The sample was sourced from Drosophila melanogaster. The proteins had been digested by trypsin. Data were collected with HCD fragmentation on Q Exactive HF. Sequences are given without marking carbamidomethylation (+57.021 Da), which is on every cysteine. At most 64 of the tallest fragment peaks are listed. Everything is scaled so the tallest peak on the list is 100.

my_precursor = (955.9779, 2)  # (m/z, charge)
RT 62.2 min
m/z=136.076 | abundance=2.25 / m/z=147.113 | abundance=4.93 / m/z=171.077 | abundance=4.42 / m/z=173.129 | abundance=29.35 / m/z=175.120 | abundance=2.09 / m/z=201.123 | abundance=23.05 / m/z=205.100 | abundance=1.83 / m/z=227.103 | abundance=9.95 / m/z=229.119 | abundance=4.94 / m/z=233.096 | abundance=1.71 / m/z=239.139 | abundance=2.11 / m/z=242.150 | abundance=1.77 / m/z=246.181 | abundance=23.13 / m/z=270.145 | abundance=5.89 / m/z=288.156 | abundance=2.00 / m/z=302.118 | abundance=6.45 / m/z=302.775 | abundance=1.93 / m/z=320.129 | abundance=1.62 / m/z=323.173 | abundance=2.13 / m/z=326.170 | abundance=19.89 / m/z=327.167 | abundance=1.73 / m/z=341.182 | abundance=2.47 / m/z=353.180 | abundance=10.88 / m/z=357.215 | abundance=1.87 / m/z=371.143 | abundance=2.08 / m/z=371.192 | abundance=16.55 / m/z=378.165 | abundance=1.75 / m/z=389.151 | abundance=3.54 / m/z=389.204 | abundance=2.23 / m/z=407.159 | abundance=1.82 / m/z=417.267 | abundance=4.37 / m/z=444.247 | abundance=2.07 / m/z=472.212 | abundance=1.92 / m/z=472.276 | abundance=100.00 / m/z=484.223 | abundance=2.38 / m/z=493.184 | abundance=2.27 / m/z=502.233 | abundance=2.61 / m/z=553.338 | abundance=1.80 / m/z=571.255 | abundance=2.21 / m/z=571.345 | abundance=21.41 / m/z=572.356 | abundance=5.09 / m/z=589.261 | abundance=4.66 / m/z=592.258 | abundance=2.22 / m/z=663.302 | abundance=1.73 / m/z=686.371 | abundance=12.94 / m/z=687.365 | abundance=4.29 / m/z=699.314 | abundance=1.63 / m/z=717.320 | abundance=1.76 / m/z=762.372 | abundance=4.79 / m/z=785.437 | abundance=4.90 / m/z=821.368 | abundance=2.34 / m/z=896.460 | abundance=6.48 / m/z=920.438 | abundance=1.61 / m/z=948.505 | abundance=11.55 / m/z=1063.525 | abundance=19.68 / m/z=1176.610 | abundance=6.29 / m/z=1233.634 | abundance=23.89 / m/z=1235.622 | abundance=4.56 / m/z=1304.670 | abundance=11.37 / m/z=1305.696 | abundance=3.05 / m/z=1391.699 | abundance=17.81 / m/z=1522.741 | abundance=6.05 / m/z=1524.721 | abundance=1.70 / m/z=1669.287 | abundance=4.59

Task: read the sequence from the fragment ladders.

The precursor at m/z 955.9779, charge 2+, has a neutral mass of 1909.941 Da.

For the y series, read from the C-terminus and start from water plus a proton (19.018):
y1 147.113: +128.095 = K
y2 246.181: +99.068 = V
y4 472.276: +226.095 = a mass that would fit E + P
y5 571.345: +99.069 = V
y6 686.371: +115.026 = D
y7 785.437: +99.066 = V
y8 948.505: +163.068 = Y
y9 1063.525: +115.020 = D
y10 1176.610: +113.085 = L/I
y11 1233.634: +57.024 = G
y12 1304.670: +71.036 = A
y13 1391.699: +87.029 = S
y14 1522.741: +131.042 = M
Last y ion to whole peptide (MH+): 388.21 = a gap, left open

Stepping through the b ions from the N-terminus, beginning from a proton (1.007):
b2 201.123: +200.116 = a mass that would fit L/I + S, or T + V
b3 288.156: +87.033 = S
b4 389.204: +101.048 = T

Reading, N- to C-terminus: <gap 200.116>STMSAGLDYVDV<gap 226.095>VK (unresolved stretches are given as masses). Mass does not tell L from I, so L stands for either.

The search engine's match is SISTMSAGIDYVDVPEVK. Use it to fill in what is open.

- SI: calculated 200.116, observed 200.116
- PE: calculated 226.095, observed 226.095
Calculated mass 1909.934 Da; observed 1909.941 Da.

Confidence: secure
Peak labels:
472.276: y4
173.129: a2
1233.634: y11
246.181: y2
201.123: b2
571.345: y5
326.170: internal-VPE
1063.525: y9
1391.699: y13
371.192: b4-H2O
686.371: y6
948.505: y8
1304.670: y12
227.103: internal-PE
302.118: internal-STM-H2O
1176.610: y10
1522.741: y14
270.145: b3-H2O
229.119: internal-ID
147.113: y1
785.437: y7
589.261: b6-H2O
502.233: b5-H2O
136.076: Imm-Y
389.204: b4
288.156: b3
357.215: y3-H2O
205.100: internal-TM-CO
407.159: internal-STMS
553.338: y5-H2O
242.150: internal-AGI
717.320: b8-H2O
378.165: internal-DYV
233.096: internal-TM
320.129: internal-STM